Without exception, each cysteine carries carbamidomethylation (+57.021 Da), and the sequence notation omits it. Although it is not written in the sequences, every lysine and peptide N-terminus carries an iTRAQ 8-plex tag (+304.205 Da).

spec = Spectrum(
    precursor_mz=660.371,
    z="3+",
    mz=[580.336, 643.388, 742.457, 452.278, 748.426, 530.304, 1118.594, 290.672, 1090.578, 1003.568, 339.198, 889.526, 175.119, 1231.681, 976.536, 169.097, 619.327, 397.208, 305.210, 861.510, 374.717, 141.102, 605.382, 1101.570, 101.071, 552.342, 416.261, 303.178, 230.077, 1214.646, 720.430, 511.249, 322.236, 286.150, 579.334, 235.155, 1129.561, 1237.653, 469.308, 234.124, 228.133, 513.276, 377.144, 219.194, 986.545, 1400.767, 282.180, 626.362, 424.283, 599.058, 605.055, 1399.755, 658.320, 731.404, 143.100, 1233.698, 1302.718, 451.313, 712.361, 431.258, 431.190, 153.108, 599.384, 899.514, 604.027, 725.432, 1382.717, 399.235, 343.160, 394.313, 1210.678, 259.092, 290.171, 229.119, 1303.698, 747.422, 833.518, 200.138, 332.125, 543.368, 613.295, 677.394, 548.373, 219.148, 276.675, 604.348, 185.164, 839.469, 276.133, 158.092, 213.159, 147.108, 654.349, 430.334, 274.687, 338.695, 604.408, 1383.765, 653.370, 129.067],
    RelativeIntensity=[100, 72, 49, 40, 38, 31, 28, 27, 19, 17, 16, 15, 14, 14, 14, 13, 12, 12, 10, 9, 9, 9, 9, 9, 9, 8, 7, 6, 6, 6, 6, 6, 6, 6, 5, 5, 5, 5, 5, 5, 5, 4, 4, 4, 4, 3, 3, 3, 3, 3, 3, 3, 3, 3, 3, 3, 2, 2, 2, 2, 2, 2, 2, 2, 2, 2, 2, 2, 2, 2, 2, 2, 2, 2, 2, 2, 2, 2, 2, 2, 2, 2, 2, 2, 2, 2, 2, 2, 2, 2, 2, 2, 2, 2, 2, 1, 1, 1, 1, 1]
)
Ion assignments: y(1)+ at 175.119, y(2)+ at 303.178, y(3)+ at 416.261, y(4)+ at 530.304, y(5)+ at 643.388, y(6)+ at 742.457, y(7)+ at 889.526, y(8)+ at 1003.568, y(9)+ at 1118.594, y(10)+ at 1231.681, y(11)+ at 1302.718, y(12)+ at 1399.755, b(1)+ at 452.278, b(2)+ at 580.336, b(3)+ at 677.394, b(4)+ at 748.426, b(5)+ at 861.510, b(6)+ at 976.536, b(7)+ at 1090.578, b(8)+ at 1237.653, y(1)-NH3+ at 158.092, y(2)-NH3+ at 286.150, y(3)-NH3+ at 399.235, y(4)-NH3+ at 513.276, y(5)-NH3+ at 626.362, y(6)-NH3+ at 725.432, y(8)-NH3+ at 986.545, y(9)-NH3+ at 1101.570, y(10)-NH3+ at 1214.646, b(4)-NH3+ at 731.404, a(1)+ at 424.283, a(2)+ at 552.342, a(4)+ at 720.430, a(5)+ at 833.518, internal PA-CO at 141.102, internal PA at 169.097, internal VL-CO at 185.164, internal LN-CO at 200.138, internal VL at 213.159, internal LN at 228.133, internal ID at 229.119, internal DN at 230.077, internal PAI at 282.180, internal IDN at 343.160, internal DNF at 377.144, internal PAID at 397.208, internal PAIDN at 511.249, internal PAIDNF at 658.320, Imm-Q at 101.071, tag ion at 305.210, y(12)+ isotope at 1400.767
Interpretation: FQPAIDNFVLNLQR 99%
Mods: only the fixed ones | Molecular formula: C84[13C]7H143N24[15N]O24 | Calculated monoisotopic mass: 1978.0943 Da | Backbone bonds with an ion: 13 of 13 | Protein match: Proline dehydrogenase (PTTT1_LOCUS7017, A0A8J9RZQ4) | Protein positions: 300-313 | Organism: Phaeodactylum tricornutum | Neutral mass: 1978.091 Da | Order not fixed by the main ion series: none

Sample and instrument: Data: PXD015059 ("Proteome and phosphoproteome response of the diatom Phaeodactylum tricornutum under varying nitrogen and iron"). The sample originates from Phaeodactylum tricornutum. Recorded for this sample: material: cells. Proteins were digested with trypsin. MS/MS acquired on LTQ Orbitrap Velos.